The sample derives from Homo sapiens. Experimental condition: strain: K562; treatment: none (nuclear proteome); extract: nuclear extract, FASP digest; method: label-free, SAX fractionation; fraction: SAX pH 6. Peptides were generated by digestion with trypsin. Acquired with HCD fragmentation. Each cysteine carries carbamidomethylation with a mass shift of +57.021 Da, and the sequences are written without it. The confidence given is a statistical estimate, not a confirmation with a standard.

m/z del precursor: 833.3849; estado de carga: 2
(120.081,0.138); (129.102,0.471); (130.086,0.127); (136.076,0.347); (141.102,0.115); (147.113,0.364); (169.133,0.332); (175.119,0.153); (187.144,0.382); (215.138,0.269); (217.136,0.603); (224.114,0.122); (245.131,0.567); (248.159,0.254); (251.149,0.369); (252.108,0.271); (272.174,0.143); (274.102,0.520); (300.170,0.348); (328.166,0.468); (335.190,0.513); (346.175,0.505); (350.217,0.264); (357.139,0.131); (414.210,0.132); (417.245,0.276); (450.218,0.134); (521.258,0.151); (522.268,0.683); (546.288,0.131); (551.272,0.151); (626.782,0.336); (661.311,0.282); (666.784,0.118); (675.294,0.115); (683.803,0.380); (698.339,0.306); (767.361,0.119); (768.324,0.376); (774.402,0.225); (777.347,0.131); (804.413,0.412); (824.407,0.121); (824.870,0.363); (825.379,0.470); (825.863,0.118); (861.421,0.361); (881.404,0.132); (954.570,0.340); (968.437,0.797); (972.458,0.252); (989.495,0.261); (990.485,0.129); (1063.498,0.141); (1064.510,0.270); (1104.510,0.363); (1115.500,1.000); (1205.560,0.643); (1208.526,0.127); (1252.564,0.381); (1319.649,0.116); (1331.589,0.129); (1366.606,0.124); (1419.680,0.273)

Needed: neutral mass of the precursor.
The neutral mass is 1664.755 Da, from (m/z − 1.00728) × 2.

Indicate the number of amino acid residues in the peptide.
Residues: 14.

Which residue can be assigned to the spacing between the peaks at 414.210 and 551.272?
Observed difference: 137.062. Matching residue: histidine (H). Residue mass: 137.059.

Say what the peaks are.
[(120.081, "imm. F"), (129.102, "y1-H2O"), (130.086, "y1-NH3"), (147.113, "y1"), (248.159, "y2"), (272.174, "a2"), (274.102, "internal SAD"), (300.170, "b2"), (335.190, "y3"), (414.210, "b3"), (450.218, "y4"), (521.258, "y5"), (551.272, "b4"), (626.782, "y11^2"), (675.294, "y12-NH3^2"), (683.803, "y12^2"), (698.339, "b5"), (767.361, "b6-H2O"), (768.324, "y7"), (824.870, "p-NH3^2"), (825.379, "p-NH3^2+i"), (881.404, "y8"), (968.437, "y9"), (1115.500, "y10"), (1252.564, "y11"), (1331.589, "b11"), (1366.606, "y12")]

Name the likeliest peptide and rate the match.
LWNHFSICSADSTK
Confidence: 0.99

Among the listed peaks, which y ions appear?
y1, y2, y3, y4, y5, y7, y8, y9, y10, y11 and y12.

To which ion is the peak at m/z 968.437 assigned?
mz=968.437; ion=y9; description=the last 9 residues (SICSADSTK), charge 1+